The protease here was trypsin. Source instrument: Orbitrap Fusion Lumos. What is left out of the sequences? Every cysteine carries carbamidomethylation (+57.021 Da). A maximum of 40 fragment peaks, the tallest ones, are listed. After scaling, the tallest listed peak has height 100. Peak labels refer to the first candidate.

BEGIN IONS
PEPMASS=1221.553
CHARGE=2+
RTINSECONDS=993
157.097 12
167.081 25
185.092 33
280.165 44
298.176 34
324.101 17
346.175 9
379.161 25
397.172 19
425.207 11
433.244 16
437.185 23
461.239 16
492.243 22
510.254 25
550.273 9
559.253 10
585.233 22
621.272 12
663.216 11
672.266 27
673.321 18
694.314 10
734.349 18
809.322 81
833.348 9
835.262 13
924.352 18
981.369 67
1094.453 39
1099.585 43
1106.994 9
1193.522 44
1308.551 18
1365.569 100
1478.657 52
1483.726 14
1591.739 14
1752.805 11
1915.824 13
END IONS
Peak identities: 157.097 internal-PS-CO | 167.081 internal-PS-H2O | 185.092 internal-PS | 280.165 internal-PSL-H2O | 298.176 internal-PSL | 324.101 internal-YC | 397.172 b4-H2O | 425.207 y3 | 437.185 internal-LYC | 461.239 internal-PSLY | 510.254 b5-H2O | 585.233 y4 | 621.272 internal-PSLYC | 672.266 y5 | 673.321 b6-H2O | 734.349 internal-PSLYCL | 809.322 y6 | 833.348 b7-H2O | 924.352 y7 | 981.369 y8 | 1094.453 y9 | 1193.522 y10 | 1308.551 y11 | 1365.569 y12 | 1478.657 y13 | 1591.739 y14
What it could be:
1) ETPSLYCLLGDVLGDHSCYDK - confident
Modified residues: only the fixed ones
Elemental formula: C105H160N26O37S2
Matched intensity: 79%
Backbone bonds with an ion: 12 of 20
Order not shown by the fragments: E1-C7, Y19-K21